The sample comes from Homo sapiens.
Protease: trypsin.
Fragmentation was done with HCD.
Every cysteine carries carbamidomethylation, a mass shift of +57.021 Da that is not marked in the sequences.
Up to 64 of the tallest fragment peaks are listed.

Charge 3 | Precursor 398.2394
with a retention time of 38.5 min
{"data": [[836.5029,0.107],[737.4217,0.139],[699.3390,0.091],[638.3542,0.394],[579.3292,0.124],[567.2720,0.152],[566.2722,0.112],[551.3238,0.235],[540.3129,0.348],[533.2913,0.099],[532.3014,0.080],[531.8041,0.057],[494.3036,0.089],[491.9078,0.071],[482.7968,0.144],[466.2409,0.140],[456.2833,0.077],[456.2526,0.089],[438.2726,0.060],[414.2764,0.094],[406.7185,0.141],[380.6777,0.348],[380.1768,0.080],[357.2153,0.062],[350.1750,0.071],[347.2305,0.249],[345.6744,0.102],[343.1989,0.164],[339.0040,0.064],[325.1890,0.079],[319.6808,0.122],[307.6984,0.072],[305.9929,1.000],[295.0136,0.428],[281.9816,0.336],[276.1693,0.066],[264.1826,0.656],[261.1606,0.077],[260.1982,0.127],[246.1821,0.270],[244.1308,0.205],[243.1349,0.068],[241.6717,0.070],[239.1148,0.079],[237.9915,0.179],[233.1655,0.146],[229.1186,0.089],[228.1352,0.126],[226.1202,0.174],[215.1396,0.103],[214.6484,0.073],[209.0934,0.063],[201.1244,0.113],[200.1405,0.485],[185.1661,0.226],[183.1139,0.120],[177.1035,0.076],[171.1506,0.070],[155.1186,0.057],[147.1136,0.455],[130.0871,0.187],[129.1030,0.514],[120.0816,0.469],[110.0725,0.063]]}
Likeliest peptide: LDKVVSGFSLK
Estimated confidence: confident
Close rivals: none found
PTMs: none | Molecular formula: C55H93N13O16 | Intensity explained: 40% | Backbone bonds with an ion: 10 of 10 | Source protein: Coagulation factor XI (F11, P03951) | Species: Homo sapiens | Order taken from the database: none
Fragment annotation:
m/z 147.11: y1
m/z 260.20: y2
m/z 347.23: y3
m/z 494.30: y4
m/z 551.32: y5
m/z 638.35: y6
m/z 319.68: y6++
m/z 737.42: y7
m/z 482.80: y9++
m/z 540.31: y10++
m/z 229.12: b2
m/z 357.22: b3
m/z 456.28: b4
m/z 129.10: y1-H2O
m/z 130.09: y1-NH3
m/z 531.80: y10-NH3++
m/z 438.27: b4-H2O
m/z 201.12: a2
m/z 226.12: internal VSG-H2O
m/z 244.13: internal VSG
m/z 343.20: internal DKV
m/z 414.28: internal KVVS
m/z 120.08: imm(F)